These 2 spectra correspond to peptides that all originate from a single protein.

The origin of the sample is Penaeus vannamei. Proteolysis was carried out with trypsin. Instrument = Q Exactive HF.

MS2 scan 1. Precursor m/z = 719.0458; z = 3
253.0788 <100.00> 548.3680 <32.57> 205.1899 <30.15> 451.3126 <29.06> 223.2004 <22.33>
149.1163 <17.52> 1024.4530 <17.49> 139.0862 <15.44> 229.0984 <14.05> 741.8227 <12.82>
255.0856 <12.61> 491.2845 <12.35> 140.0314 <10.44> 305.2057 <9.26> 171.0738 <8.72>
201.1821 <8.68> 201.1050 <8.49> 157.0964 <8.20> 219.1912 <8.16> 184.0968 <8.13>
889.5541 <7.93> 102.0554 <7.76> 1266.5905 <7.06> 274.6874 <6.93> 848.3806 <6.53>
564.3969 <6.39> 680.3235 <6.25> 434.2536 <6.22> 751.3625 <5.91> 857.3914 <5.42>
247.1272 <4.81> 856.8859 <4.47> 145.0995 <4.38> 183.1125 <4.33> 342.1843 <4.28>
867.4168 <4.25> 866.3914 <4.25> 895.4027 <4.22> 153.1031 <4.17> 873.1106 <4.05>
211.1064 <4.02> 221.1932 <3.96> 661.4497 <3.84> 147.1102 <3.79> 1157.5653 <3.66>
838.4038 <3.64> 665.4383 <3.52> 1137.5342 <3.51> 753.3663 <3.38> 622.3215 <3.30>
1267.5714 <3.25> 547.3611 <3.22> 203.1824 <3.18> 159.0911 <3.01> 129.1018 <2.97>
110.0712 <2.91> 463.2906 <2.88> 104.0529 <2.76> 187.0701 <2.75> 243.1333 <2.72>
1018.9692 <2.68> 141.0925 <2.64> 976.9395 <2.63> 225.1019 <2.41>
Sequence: (itraq8)-EMDASGELEPMLPK(itraq8)
Confidence: 99%
Next best: nothing close
Peak assignments:
  451.31 y1
  548.37 y2
  274.69 y2^2
  661.45 y3
  889.55 y5
  434.25 b1
  680.32 b3
  751.36 b4
  838.40 b5
  895.40 b6
  1024.45 b7
  1137.53 b8
  1266.59 b9
  867.42 a6
  342.18 int(PML)
  102.06 immonium E
  104.05 immonium M

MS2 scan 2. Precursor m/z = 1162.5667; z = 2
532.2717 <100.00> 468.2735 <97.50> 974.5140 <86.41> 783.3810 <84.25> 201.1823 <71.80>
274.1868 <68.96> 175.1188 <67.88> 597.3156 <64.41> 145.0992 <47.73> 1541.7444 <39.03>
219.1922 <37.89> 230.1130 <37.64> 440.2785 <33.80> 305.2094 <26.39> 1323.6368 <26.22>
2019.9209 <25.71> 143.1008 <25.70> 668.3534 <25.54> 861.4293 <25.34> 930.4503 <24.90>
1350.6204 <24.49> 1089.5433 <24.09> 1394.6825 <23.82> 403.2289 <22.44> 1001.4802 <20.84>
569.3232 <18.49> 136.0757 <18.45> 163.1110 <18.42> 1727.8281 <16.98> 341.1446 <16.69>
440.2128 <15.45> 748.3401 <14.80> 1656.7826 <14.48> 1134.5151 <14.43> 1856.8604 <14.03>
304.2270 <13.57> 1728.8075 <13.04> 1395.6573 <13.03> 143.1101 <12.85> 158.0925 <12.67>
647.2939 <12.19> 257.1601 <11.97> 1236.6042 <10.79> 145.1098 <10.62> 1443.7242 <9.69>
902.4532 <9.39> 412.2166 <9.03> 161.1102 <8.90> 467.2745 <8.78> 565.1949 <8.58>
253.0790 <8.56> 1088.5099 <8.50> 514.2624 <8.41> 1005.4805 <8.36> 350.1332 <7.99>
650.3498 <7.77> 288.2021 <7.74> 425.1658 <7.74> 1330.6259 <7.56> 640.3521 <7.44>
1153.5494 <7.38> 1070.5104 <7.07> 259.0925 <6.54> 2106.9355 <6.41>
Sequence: (itraq8)-YEADFASFDILTDEEVR
Confidence: 99%
Next best: nothing close
Peak assignments:
  175.12 y1
  274.19 y2
  403.23 y3
  532.27 y4
  647.29 y5
  748.34 y6
  861.43 y7
  974.51 y8
  1089.54 y9
  1236.60 y10
  1323.64 y11
  1394.68 y12
  1541.74 y13
  1656.78 y14
  1727.83 y15
  1856.86 y16
  468.27 b1
  597.32 b2
  668.35 b3
  783.38 b4
  930.45 b5
  1001.48 b6
  1088.51 b7
  1350.62 b9
  158.09 y1-17
  257.16 y2-17
  514.26 y4-18
  650.35 b3-18
  1070.51 b7-18
  440.28 a1
  569.32 a2
  640.35 a3
  902.45 a5
  1153.55 prec-18^2
  259.09 int(EE)
  350.13 int(SFD)
  136.08 immonium Y
  305.21 cleaved tag

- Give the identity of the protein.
  Glutaredoxin-3 (C7M84_002948, A0A3R7P8B4).

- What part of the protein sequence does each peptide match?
  YEADFASFDILTDEEVR (320-336), EMDASGELEPMLPK (366-379).

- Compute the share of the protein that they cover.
  Out of 516 residues, 31; that is 6%.